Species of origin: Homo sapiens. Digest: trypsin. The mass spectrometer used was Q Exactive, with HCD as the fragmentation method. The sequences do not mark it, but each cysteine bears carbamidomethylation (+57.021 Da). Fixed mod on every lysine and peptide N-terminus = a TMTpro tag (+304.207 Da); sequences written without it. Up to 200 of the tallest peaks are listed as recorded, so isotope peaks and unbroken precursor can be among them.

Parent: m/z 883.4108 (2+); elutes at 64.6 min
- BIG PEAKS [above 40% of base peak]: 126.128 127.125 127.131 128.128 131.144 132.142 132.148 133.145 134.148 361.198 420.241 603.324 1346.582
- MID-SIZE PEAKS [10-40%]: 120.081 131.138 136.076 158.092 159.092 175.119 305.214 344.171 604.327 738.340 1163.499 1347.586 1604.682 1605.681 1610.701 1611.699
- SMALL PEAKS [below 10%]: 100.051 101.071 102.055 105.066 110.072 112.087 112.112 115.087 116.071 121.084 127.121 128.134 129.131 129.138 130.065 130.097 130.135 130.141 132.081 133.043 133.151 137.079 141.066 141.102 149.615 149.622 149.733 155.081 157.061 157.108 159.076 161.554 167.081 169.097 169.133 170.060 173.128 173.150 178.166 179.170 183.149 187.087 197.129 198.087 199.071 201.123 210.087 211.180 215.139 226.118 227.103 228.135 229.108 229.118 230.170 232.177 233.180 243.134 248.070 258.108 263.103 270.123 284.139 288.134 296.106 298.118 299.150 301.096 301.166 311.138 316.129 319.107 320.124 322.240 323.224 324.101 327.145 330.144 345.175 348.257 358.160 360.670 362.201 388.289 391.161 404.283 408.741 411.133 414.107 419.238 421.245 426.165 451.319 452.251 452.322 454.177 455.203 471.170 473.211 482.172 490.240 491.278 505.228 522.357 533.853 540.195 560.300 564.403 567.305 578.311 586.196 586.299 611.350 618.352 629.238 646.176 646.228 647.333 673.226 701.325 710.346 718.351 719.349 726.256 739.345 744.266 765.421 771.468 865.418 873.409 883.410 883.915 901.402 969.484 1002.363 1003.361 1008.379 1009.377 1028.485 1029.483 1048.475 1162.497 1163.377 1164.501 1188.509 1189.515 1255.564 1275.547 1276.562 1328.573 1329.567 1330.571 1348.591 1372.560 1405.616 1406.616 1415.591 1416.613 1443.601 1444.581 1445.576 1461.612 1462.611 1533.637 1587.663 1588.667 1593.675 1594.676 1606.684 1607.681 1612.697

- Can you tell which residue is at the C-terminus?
  The residue is arginine (R).

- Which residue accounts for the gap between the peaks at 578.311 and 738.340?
  Observed 160.029, residue mass 160.031, matched to cysteine (C) with carbamidomethylation.

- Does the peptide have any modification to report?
  Reportable modification: yes; deamidation on N1.

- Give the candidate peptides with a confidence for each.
    N[Deamidated]ASCYFDIEWR (confident, 99%)

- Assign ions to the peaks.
  102.055 immonium E, 112.087 immonium R-NH3, 120.081 immonium F, 121.084 immonium F 13C, 126.128 reporter, 127.121 reporter, 127.125 reporter, 127.131 reporter, 128.128 reporter, 128.134 reporter, 129.131 reporter, 129.138 reporter, 130.135 reporter, 130.141 reporter, 131.138 reporter, 131.144 reporter, 132.142 reporter, 132.148 reporter, 133.043 immonium C(cam), 133.145 reporter, 133.151 reporter, 134.148 reporter, 136.076 immonium Y, 137.079 immonium Y 13C, 141.066 int(AS-H2O), 157.108 y1-H2O, 158.092 y1-NH3, 159.076 int(AS), 159.092 immonium W, 175.119 y1, 201.123 int(DI-CO), 215.139 int(IE-CO), 229.118 int(DI), 243.134 int(IE), 248.070 int(SC), 263.103 int(FD), 288.134 int(EW-CO), 296.106 int(CY-CO), 298.118 int(EW-H2O), 301.096 int(ASC-H2O), 305.214 intact tag, 311.138 int(YF), 316.129 int(EW), 319.107 int(ASC), 324.101 int(CY), 344.171 y2-NH3, 345.175 y2-NH3 13C, 358.160 int(DIE), 361.198 y2, 362.201 y2 13C, 411.133 int(SCY), 420.241 b1, 421.245 b1 13C, 426.165 int(YFD), 471.170 int(CYF), 473.211 y3-NH3, 482.172 int(ASCY), 490.240 y3, 491.278 b2, 505.228 int(FDIE), 560.300 b3-H2O, 578.311 b3, 586.196 int(CYFD), 586.299 y4-NH3, 603.324 y4, 604.327 y4 13C, 701.325 y5-NH3, 710.346 a4, 718.351 y5, 719.349 y5 13C, 738.340 b4, 739.345 b4 13C, 865.418 y6, 873.409 a5, 883.410 precursor^2, 883.915 precursor^2 13C, 901.402 b5, 1028.485 y7, 1029.483 y7 13C, 1048.475 b6, 1163.499 b7, 1164.501 b7 13C, 1188.509 y8, 1189.515 y8 13C, 1275.547 y9, 1328.573 y10-H2O, 1329.567 y10-H2O 13C, 1330.571 y10-H2O 13C2, 1346.582 y10, 1347.586 y10 13C, 1348.591 y10 13C2, 1405.616 b9, 1406.616 b9 13C